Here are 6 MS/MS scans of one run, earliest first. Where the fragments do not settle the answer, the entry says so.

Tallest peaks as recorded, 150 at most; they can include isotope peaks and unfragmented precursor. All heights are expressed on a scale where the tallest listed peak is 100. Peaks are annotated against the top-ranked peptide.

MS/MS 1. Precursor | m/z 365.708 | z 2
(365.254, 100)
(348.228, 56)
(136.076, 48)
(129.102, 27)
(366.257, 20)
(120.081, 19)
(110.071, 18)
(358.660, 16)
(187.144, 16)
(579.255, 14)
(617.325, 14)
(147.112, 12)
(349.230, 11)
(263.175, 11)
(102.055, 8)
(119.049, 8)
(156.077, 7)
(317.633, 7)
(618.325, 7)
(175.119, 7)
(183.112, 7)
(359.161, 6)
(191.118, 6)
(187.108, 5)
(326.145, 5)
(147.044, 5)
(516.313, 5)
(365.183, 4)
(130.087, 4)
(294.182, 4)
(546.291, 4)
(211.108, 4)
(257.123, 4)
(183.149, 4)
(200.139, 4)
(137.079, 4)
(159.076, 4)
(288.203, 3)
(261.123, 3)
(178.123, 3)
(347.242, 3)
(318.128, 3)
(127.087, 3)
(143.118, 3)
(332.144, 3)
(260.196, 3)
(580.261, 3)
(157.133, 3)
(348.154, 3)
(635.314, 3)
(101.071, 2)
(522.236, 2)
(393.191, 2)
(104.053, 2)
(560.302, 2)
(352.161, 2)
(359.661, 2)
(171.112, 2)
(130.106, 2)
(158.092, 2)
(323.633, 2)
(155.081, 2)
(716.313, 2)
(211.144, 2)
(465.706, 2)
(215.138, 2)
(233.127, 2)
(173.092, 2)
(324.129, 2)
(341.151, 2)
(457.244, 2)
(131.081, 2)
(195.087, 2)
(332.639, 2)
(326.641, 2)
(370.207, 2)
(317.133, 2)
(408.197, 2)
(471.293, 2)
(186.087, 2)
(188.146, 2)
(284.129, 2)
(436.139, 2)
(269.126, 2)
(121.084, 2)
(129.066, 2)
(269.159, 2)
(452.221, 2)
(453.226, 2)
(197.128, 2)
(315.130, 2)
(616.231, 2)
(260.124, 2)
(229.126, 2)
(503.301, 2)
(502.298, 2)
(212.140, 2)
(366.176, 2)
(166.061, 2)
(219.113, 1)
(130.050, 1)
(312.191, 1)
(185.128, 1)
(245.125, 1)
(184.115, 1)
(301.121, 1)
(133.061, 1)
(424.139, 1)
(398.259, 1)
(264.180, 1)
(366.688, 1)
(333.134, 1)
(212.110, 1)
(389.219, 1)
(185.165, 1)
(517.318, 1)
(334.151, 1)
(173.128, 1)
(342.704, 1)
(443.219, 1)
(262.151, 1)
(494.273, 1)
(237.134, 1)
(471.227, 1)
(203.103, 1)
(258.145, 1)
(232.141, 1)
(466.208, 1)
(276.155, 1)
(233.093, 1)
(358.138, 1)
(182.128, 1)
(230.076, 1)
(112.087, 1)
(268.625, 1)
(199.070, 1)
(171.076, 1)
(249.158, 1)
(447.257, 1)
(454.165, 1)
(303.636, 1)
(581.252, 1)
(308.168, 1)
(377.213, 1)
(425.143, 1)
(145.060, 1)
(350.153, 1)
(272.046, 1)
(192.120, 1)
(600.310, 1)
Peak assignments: y1 at 147.11, y2 at 260.20, y5 at 560.30, y6 at 617.33, b2 at 171.11, y1-18 at 129.10, y1-17 at 130.09, a2 at 143.12, y1-18 M+1 at 130.11, y6 M+1 at 618.33
Shortlist:
1) LGADNLK - 30%
2) another sequence or form - 70%
Measured neutral mass: 729.401 Da

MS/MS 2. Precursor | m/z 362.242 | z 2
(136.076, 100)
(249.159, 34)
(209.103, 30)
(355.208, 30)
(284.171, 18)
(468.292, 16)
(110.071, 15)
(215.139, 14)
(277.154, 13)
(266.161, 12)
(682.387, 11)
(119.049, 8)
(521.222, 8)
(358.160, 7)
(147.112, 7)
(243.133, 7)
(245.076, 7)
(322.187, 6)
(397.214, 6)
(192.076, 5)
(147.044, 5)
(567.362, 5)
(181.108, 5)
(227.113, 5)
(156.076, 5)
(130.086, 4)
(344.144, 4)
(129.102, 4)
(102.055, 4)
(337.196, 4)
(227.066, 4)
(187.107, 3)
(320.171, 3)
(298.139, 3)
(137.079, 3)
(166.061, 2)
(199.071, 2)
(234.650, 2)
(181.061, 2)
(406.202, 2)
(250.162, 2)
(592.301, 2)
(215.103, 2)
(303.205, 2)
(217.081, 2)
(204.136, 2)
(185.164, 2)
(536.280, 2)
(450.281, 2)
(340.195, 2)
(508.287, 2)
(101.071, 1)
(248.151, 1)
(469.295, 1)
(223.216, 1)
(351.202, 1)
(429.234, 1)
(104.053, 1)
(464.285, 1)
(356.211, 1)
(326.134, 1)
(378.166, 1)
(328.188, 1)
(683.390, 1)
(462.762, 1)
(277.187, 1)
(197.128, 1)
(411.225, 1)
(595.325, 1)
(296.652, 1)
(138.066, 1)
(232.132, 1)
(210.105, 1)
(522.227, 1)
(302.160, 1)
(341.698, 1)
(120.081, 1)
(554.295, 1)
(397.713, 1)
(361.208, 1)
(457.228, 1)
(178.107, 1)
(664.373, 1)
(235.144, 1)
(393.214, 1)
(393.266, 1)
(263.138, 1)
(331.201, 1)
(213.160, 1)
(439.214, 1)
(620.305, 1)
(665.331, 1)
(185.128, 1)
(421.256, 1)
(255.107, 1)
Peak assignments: none
Shortlist: no confident match
Measured neutral mass: 722.469 Da
Some peaks fit a peptide that may have been co-isolated: YLEDVIAHK [z=3] - y1 at 147.11, b2 at 277.15, y2 at 284.17, y3 at 355.21, y4 at 468.29, b4 at 521.22, y5 at 567.36, y6 at 682.39

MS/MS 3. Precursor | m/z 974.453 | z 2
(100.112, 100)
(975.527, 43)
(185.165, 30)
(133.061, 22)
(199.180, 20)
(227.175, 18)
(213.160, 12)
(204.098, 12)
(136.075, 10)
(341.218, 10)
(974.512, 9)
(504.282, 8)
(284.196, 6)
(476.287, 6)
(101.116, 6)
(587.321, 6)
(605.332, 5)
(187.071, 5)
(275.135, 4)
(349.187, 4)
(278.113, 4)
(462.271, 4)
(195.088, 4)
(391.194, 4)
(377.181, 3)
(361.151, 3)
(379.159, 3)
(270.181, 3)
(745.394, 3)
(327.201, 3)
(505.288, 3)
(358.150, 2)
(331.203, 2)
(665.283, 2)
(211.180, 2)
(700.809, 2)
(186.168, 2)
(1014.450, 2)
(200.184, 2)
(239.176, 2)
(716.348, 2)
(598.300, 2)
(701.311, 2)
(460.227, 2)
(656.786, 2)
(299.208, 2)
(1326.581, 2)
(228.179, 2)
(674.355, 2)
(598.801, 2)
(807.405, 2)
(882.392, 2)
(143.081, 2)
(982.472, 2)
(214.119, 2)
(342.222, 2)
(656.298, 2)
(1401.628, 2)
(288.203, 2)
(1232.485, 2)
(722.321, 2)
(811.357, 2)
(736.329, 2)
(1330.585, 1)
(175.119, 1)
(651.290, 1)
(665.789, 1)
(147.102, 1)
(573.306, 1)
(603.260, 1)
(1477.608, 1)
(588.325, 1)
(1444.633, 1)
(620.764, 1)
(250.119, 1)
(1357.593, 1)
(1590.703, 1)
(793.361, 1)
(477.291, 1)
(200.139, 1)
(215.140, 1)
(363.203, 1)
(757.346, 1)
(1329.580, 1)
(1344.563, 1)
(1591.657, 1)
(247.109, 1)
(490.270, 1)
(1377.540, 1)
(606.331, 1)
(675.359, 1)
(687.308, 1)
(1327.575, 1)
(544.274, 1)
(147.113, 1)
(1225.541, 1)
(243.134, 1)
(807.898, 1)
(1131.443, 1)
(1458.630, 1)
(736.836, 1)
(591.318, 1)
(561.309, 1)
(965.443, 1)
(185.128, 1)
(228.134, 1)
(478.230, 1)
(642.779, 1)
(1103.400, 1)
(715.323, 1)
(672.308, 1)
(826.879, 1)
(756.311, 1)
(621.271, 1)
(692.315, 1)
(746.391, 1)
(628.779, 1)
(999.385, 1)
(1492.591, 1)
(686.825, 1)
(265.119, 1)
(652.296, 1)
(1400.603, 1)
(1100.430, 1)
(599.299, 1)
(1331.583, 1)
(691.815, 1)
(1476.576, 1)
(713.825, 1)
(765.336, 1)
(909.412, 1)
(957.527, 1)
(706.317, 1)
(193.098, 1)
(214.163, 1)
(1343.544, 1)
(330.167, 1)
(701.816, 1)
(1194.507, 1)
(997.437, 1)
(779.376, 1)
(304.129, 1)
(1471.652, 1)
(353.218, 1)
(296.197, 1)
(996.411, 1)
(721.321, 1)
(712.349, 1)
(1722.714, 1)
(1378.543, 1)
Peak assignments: none
Shortlist: no reliable match
Measured neutral mass: 1946.891 Da

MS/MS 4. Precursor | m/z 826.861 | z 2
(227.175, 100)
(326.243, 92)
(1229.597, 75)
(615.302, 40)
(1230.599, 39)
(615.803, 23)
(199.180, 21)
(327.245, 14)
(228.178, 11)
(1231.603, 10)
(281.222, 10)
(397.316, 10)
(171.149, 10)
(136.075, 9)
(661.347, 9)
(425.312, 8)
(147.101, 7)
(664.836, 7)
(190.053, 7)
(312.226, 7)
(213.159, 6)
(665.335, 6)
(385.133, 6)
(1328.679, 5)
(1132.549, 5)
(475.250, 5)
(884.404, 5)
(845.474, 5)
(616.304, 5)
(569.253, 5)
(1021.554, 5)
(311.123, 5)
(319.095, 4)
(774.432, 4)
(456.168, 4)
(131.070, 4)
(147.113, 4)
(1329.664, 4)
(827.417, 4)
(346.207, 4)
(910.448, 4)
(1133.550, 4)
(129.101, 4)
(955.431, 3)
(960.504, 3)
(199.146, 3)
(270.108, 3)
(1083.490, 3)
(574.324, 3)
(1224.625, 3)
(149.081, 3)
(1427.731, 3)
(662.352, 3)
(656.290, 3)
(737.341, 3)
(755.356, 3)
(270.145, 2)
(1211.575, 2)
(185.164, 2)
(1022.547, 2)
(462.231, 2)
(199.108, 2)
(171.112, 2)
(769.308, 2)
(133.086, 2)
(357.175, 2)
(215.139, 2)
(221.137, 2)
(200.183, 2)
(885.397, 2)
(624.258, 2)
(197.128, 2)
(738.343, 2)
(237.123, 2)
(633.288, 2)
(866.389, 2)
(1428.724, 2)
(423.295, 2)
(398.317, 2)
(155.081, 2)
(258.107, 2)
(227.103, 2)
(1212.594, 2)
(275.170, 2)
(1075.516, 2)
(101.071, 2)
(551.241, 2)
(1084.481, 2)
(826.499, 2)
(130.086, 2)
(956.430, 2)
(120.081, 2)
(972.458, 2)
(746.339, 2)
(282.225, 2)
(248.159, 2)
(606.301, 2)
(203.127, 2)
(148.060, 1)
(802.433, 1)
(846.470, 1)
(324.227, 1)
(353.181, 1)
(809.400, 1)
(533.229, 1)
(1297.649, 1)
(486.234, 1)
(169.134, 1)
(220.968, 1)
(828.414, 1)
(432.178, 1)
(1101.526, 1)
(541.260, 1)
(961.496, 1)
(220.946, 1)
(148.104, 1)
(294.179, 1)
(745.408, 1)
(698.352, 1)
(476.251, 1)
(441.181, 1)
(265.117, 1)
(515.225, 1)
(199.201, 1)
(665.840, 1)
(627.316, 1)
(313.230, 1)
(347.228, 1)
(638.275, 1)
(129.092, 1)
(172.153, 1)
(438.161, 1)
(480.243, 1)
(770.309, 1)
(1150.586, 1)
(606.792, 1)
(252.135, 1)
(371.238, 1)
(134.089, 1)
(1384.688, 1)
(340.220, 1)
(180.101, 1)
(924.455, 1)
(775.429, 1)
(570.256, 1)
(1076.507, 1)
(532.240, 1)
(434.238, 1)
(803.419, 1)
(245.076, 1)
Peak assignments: none
Shortlist: not identified
Measured neutral mass: 1651.707 Da
Some peaks fit a peptide that may have been co-isolated: LLVVPGDDALSVEAQK [z=2] - y1 at 147.11, b2 at 227.18, y2 at 275.17, b3 at 326.24, y3 at 346.21, b4 at 425.31, y4 at 475.25, y6 at 661.35, y7 at 774.43, y8 at 845.47, y9 at 960.50, y11 at 1132.55, y12 at 1229.60, y14 at 1427.73

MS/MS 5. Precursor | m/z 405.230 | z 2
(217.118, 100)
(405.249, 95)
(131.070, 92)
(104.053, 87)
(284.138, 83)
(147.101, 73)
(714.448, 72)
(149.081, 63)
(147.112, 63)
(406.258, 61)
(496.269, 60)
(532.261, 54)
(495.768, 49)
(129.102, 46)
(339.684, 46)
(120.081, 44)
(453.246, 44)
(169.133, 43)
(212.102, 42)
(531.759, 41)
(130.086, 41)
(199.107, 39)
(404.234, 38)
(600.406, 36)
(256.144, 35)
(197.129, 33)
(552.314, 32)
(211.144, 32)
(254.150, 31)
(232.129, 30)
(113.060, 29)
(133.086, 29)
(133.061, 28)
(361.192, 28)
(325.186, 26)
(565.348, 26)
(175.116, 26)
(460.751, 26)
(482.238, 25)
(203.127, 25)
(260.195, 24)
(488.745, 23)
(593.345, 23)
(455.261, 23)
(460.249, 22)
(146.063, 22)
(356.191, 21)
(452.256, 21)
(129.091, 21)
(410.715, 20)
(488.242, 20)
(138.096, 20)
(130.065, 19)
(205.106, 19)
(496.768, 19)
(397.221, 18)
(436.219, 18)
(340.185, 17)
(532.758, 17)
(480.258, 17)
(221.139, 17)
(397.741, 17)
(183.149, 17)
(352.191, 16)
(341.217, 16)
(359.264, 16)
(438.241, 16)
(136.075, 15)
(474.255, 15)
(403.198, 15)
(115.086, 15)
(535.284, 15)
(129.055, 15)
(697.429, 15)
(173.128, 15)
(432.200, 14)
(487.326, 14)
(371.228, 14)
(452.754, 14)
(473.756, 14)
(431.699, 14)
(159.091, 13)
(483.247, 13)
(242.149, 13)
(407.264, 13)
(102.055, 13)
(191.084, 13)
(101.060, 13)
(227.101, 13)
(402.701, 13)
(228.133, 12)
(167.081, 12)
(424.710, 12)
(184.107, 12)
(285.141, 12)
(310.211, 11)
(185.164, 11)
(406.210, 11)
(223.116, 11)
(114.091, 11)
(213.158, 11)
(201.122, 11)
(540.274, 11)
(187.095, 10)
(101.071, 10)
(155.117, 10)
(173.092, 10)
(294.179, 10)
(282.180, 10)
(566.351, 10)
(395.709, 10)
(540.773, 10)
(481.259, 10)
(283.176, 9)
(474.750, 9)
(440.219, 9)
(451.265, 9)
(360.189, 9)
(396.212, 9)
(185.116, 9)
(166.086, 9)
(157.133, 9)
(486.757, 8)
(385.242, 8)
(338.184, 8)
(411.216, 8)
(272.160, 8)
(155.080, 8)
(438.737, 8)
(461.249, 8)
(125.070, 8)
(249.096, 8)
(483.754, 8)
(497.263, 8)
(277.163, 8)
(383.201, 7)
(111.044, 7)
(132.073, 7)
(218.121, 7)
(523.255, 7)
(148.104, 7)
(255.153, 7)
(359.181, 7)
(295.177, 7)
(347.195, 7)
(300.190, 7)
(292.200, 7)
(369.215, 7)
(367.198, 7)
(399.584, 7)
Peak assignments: none
Shortlist: not identified
Measured neutral mass: 808.445 Da

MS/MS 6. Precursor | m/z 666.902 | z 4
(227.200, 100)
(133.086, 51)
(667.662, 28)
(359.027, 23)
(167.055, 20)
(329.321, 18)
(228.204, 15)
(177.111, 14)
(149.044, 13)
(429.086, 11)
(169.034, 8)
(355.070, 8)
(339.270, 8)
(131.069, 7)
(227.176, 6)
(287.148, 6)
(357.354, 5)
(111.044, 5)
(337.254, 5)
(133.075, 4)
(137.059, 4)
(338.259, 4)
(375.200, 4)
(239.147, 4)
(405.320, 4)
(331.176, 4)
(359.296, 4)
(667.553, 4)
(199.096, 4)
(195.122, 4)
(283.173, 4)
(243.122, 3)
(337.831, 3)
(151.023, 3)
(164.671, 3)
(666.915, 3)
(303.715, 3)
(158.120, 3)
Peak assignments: none
Shortlist: unassigned
Measured neutral mass: 2663.579 Da

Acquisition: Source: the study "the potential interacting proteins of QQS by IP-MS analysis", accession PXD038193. Taxon: Arabidopsis thaliana. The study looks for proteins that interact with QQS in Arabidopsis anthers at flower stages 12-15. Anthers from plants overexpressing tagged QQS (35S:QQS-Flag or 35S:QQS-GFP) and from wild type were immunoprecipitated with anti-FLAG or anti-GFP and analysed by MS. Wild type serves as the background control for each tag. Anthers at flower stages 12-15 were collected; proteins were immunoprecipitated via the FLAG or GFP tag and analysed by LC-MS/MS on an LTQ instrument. Experimental condition: material: anthers; time: flower stage 12-15; genotype: QQS overexpression (35S:QQS-GFP); extract: anti-GFP immunoprecipitation. The enzyme used for digestion was trypsin. MS2 spectra: HCD, acquired on LTQ.